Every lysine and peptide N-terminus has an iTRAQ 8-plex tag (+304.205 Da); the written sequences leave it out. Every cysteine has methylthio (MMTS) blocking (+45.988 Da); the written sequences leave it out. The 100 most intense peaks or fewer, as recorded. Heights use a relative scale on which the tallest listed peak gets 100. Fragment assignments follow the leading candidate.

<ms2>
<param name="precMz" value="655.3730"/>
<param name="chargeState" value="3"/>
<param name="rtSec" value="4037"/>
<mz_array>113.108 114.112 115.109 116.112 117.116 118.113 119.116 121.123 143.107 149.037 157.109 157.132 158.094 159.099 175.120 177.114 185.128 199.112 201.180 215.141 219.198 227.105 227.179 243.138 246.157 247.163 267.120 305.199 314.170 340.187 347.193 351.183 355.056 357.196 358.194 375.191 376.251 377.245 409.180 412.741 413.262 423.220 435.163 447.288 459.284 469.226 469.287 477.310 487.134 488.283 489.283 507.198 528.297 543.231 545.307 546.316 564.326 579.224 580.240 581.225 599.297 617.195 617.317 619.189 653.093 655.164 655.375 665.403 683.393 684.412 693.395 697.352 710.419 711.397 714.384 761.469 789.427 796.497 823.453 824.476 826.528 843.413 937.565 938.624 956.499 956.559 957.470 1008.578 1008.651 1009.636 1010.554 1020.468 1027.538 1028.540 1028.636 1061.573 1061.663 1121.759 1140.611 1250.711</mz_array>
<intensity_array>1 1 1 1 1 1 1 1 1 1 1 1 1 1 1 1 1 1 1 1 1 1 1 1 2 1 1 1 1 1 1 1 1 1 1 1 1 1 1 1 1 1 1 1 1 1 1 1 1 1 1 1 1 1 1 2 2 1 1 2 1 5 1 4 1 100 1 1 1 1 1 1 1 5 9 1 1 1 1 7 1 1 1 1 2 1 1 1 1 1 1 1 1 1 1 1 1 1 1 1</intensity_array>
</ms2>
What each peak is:
  113.108 reporter ion
  114.112 reporter ion
  115.109 reporter ion
  116.112 reporter ion
  117.116 reporter ion
  118.113 reporter ion
  119.116 reporter ion
  121.123 reporter ion
  157.109 y1-H2O
  157.132 int. LA-CO
  158.094 y1-NH3
  175.120 y1
  185.128 int. LA
  246.157 y2
  314.170 int. ALE
  340.187 int. LEP
  375.191 y3
  376.251 b1
  459.284 b2-H2O
  469.226 int. LEPE
  488.283 y4
  489.283 y4 isotope
  546.316 b3-H2O
  564.326 b3
  617.317 y5
  693.395 b4-H2O
  697.352 y6-NH3
  711.397 b4
  714.384 y6
  824.476 b5
  843.413 y7
  937.565 b6
  956.499 y8
  1027.538 y9
  1028.540 y9 isotope
  1140.611 y10
  1250.711 b9
First choice: ATSFLLALEPELEAR
Confidence: 99%
Calculated monoisotopic mass: 1963.0933 Da
Intensity explained: 26%
Bonds covered: 13 of 14
Taxon: Homo sapiens
Observed mass: 1963.097 Da
Order not fixed by the main ion series: T2-S3

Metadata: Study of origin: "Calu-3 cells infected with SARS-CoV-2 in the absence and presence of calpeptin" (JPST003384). Sample source (organism): Homo sapiens. The study examines how the proteome of the human lung adenocarcinoma cell line Calu-3 changes on SARS-CoV-2 infection. Infection was done with and without calpeptin, a cysteine protease inhibitor that acts on the viral protease Mpro and on host cathepsin L and calpain. Each sample was fractionated, apparently by cation exchange, and the fractions were analysed by LC-MS/MS. Experimental condition: strain: Calu-3; material: cells. Proteins were cut into peptides with trypsin. Instrument for these spectra: TripleTOF 5600.